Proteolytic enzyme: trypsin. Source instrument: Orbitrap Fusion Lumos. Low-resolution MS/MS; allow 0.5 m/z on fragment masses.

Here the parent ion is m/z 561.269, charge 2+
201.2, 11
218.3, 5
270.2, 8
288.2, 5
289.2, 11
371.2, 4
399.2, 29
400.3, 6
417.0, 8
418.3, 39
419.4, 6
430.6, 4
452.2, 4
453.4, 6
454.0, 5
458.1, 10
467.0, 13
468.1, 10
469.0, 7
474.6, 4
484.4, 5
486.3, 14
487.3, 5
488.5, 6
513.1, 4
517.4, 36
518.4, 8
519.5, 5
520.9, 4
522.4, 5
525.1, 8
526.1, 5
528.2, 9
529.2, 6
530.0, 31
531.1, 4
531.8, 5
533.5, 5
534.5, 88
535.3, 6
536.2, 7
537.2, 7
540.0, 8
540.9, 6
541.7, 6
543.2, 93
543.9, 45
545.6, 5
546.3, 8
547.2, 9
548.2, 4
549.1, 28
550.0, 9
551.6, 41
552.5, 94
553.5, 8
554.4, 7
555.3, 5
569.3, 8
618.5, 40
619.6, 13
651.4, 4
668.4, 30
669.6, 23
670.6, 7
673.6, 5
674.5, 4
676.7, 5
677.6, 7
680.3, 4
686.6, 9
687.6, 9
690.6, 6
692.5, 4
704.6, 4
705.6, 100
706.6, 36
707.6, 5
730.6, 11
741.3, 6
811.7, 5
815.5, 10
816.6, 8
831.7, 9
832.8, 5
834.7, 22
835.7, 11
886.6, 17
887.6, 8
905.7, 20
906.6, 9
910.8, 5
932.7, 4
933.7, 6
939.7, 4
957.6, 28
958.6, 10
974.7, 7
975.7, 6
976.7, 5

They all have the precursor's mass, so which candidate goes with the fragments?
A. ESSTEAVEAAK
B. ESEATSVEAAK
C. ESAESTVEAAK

C

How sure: 99%
Peak labels:
| m/z | ion |
|---|---|
| 218.3 | y2 |
| 270.2 | b3-H2O |
| 288.2 | b3 |
| 289.2 | y3 |
| 399.2 | b4-H2O |
| 400.3 | b4-H2O 13C |
| 418.3 | y4 |
| 419.4 | y4 13C |
| 486.3 | b5-H2O |
| 487.3 | b5-H2O 13C |
| 517.4 | y5 |
| 518.4 | y5 13C |
| 552.5 | precursor-H2O²⁺ |
| 618.5 | y6 |
| 619.6 | y6 13C |
| 704.6 | b7 |
| 705.6 | y7 |
| 706.6 | y7 13C |
| 815.5 | b8-H2O |
| 834.7 | y8 |
| 835.7 | y8 13C |
| 886.6 | b9-H2O |
| 905.7 | y9 |
| 906.6 | y9 13C |
| 957.6 | b10-H2O |
| 958.6 | b10-H2O 13C |
| 974.7 | y10-H2O |